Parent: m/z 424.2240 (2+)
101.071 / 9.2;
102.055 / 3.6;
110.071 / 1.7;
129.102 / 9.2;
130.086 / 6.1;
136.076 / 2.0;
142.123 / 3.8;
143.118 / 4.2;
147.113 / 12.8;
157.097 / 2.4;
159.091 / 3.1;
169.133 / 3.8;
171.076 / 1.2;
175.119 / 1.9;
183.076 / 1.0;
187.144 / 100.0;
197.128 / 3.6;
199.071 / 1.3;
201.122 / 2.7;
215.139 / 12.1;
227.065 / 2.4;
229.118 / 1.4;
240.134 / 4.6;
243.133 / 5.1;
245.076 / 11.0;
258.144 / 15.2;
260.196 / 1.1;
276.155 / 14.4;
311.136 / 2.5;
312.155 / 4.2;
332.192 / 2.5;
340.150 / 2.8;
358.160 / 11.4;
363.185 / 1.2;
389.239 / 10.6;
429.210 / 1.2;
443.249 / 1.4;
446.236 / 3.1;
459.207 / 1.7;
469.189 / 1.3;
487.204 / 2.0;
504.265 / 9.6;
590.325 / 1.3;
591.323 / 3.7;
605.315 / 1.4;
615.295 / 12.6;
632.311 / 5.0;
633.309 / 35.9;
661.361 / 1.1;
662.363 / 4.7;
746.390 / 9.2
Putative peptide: TLEDLEK
Assignment confidence: tentative
Alternative assignments: TLEDIEK (tentative)
Peaks accounted for, assuming the first: 187.144 -> a2, 633.309 -> y5, 258.144 -> y2-18, 276.155 -> y2, 147.113 -> y1, 615.295 -> y5-18, 215.139 -> b2, 358.160 -> int(LED), 245.076 -> int(ED), 389.239 -> y3, 504.265 -> y4, 746.390 -> y6, 129.102 -> y1-18, 130.086 -> y1-17, 243.133 -> int(LE), 197.128 -> b2-18, 102.055 -> immonium E, 340.150 -> int(LED-18), 201.122 -> int(DL-28), 227.065 -> int(ED-18), 487.204 -> int(EDLE), 459.207 -> b4, 229.118 -> int(DL)

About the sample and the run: Recorded for this sample: material: cells. Protease used: trypsin. Source instrument: Orbitrap Fusion Lumos.